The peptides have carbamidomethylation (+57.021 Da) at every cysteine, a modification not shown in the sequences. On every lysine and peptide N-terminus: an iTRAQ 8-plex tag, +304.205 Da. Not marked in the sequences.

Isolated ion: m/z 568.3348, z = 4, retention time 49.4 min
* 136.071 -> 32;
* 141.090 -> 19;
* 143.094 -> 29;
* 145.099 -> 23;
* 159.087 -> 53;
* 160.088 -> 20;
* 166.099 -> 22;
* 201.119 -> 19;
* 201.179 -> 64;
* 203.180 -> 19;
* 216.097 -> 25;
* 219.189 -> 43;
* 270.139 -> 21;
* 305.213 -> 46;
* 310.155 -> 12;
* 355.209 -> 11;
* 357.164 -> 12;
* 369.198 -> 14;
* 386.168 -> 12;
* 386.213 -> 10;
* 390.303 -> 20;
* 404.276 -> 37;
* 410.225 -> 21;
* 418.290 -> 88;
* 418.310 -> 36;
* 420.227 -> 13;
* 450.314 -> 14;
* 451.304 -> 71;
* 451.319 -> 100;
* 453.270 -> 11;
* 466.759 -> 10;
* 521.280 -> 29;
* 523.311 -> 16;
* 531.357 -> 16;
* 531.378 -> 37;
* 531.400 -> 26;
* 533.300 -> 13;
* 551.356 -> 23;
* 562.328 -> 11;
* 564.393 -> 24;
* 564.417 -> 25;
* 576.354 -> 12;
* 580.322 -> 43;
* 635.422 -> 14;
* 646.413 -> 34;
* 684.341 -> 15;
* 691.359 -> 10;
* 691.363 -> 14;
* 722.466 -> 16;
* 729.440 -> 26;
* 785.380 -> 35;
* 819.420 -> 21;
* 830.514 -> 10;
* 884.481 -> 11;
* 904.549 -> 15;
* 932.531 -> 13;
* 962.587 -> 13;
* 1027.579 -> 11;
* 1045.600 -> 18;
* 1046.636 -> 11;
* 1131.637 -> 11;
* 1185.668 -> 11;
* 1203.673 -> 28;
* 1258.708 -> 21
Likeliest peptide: LIDTTNTWVSLSAIK
Confidence in the match: good
Not ruled out: none close
Modified residues: only the fixed ones; Elemental formula: C89[13C]14H172N24[15N]2O30; Mass error: -1.9 ppm; Intensity explained: 26%; Backbone bonds with an ion: 6 of 14; Residues whose order the peaks leave open: T4-L11, S12-A13
Fragment annotation: 451.319 is y1 +K, 564.393 is y2 +I, 722.466 is y4 +SA, 418.290 is b1 +L, 531.378 is b2 +I, 646.413 is b3 +D, 729.440 is b4-18, 1045.600 is b7-18, 390.303 is a1, 305.213 is whole tag

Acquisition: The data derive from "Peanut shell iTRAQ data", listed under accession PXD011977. Taxonomy: Arachis hypogaea. Conditions of this sample: run type: fraction series; material: shell; extract: high-pH reversed-phase peptide fraction; itraq channels: mixed treatment conditions. Proteins were proteolysed with trypsin. Run on TripleTOF 5600.